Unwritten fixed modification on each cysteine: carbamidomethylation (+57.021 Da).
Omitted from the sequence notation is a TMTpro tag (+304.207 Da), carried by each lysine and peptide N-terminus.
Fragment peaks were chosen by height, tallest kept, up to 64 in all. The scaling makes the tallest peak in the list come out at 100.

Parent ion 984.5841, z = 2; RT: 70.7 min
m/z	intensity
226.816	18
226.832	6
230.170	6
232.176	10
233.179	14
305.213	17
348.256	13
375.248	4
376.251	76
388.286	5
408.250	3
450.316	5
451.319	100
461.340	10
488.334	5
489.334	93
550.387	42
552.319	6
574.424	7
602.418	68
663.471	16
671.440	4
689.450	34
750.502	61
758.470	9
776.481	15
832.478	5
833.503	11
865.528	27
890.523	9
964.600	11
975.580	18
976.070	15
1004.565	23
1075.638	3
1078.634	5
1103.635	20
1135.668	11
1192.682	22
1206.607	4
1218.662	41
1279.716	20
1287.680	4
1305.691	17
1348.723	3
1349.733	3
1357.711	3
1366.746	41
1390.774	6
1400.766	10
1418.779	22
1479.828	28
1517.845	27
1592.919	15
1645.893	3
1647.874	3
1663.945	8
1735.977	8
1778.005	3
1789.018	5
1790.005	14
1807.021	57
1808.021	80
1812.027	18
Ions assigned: 451.319 [y1]; 489.334 [b2]; 376.251 [b1]; 602.418 [b3]; 750.502 [y4]; 550.387 [y2]; 1366.746 [y11]; 1218.662 [b10]; 689.450 [b4]; 1479.828 [y12]; 865.528 [y5]; 1517.845 [b13]; 1004.565 [b8]; 1192.682 [y9]; 1418.779 [b12]; 1279.716 [y10]; 1103.635 [b9]; 975.580 [prec-H2O 2+]; 305.213 [intact tag]; 1305.691 [b11]; 663.471 [y3]; 976.070 [prec-NH3 2+]; 1592.919 [y13]; 776.481 [b5]; 348.256 [a1]; 964.600 [y6]; 1135.668 [y8]; 833.503 [b6]; 461.340 [a2]; 1400.766 [b12-H2O]; 890.523 [b7]; 758.470 [b5-H2O]; 574.424 [a3]; 1390.774 [a12]; 1078.634 [y7]; 1287.680 [b11-H2O]; 671.440 [b4-H2O]; 1075.638 [a9]
Best candidate: AIISSGGNVDSLVK (prob. 0.99)
Modifications: only the fixed ones
Molecular formula: C74[13C]14H152N18[15N]4O27
Share of listed intensity explained: 77%
Bonds covered: 13 of 13
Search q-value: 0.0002
Observed mass: 1967.154 Da

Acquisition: Digestion was done with trypsin. Acquisition was done on Orbitrap Fusion Lumos.